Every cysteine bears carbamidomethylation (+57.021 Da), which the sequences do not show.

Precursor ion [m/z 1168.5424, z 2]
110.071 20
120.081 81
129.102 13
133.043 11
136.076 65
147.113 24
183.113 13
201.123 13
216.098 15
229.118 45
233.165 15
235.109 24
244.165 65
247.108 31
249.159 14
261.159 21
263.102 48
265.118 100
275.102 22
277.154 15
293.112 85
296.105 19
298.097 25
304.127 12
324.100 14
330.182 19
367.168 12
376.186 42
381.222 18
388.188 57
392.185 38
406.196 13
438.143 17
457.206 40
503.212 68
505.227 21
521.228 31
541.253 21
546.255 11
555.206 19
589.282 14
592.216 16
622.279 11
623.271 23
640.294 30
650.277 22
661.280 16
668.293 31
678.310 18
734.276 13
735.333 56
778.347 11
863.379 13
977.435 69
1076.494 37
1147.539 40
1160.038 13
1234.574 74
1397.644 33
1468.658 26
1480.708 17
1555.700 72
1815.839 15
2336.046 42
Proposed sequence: EYLDFLSAYSAVNQGHCHPK
Posterior probability: 0.99
Elemental formula: C104H150N28O32S; Calculated mass: 2335.0692 Da; Error: +0.5 ppm; Share of listed intensity explained: 79%; Measured neutral mass: 2335.070 Da; Order taken from the database: E1-Y2
Annotated peaks: 147.113 [y(1)], 244.165 [y(2)], 381.222 [y(3)], 541.253 [y(4)], 678.310 [y(5)], 735.333 [y(6)], 863.379 [y(7)], 977.435 [y(8)], 1076.494 [y(9)], 1147.539 [y(10)], 1234.574 [y(11)], 1397.644 [y(12)], 1468.658 [y(13)], 1555.700 [y(14)], 778.347 [y(14)^2], 1815.839 [y(16)], 293.112 [b(2)], 406.196 [b(3)], 521.228 [b(4)], 668.293 [b(5)], 129.102 [y(1)-H2O], 661.280 [y(5)-NH3], 275.102 [b(2)-H2O], 388.188 [b(3)-H2O], 503.212 [b(4)-H2O], 650.277 [b(5)-H2O], 265.118 [a(2)], 640.294 [a(5)], 1160.038 [parent-NH3^2], 183.113 [internal-LS-H2O], 201.123 [internal-LS], 229.118 [internal-LD], 233.165 [internal-FL-CO], 235.109 [internal-AY], 249.159 [internal-YL-CO], 261.159 [internal-FL], 263.102 [internal-DF], 277.154 [internal-YL], 298.097 [internal-HC], 376.186 [internal-LDF], 110.071 [imm H], 120.081 [imm F], 133.043 [imm C(cam)], 136.076 [imm Y]

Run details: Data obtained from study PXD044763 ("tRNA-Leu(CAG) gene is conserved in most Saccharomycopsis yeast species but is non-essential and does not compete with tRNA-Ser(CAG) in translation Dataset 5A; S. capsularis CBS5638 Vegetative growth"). The sample material stems from Saccharomycopsis capsularis. Recorded for this sample: strain: CBS5638; material: cells; time: 3 days (vegetative growth); medium: YPD agar. The proteins had been digested by trypsin. Measured on Q Exactive. The software merged each recognised isotope cluster into one peak at charge 1.